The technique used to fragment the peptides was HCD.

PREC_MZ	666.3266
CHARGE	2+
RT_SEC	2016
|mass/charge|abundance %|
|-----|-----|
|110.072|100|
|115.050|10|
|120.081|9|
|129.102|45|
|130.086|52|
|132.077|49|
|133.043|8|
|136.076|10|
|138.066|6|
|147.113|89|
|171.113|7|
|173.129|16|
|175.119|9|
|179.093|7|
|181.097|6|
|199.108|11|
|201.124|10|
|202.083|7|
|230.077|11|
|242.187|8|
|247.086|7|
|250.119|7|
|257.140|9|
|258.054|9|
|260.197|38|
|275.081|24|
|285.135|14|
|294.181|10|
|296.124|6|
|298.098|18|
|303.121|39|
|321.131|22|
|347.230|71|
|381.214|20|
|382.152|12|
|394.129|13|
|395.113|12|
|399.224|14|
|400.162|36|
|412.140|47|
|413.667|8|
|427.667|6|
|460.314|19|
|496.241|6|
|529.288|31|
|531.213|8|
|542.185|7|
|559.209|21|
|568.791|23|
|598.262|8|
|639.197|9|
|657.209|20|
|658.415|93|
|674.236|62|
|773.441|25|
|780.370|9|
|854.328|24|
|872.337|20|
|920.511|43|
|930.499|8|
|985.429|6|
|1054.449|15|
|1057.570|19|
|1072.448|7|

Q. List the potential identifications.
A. NC(cam)HFDPTISLK
Reliability: almost certain

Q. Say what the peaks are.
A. 110.072 immonium H, 120.081 immonium F, 129.102 y1-H2O, 130.086 y1-NH3, 133.043 immonium C(cam), 147.113 y1, 171.113 PT-CO internal, 173.129 IS-CO internal, 181.097 PT-H2O internal, 199.108 PT internal, 201.124 IS internal, 242.187 y2-H2O, 247.086 a2, 257.140 HF-CO internal, 258.054 b2-NH3, 260.197 y2, 275.081 b2, 285.135 HF internal, 298.098 C(cam)H internal, 347.230 y3, 394.129 b3-H2O, 395.113 b3-NH3, 399.224 PTIS internal, 400.162 HFD internal, 412.140 b3, 427.667 b7-H2O 2+, 460.314 y4, 529.288 y9 2+, 531.213 a4, 542.185 b4-NH3, 559.209 b4, 657.209 b5-NH3, 658.415 y6, 674.236 b5, 773.441 y7, 854.328 b7-H2O, 872.337 b7, 920.511 y8, 985.429 b8, 1054.449 b9-H2O, 1057.570 y9, 1072.448 b9

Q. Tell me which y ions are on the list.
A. y1, y2, y3, y4, y6, y7, y8 and y9.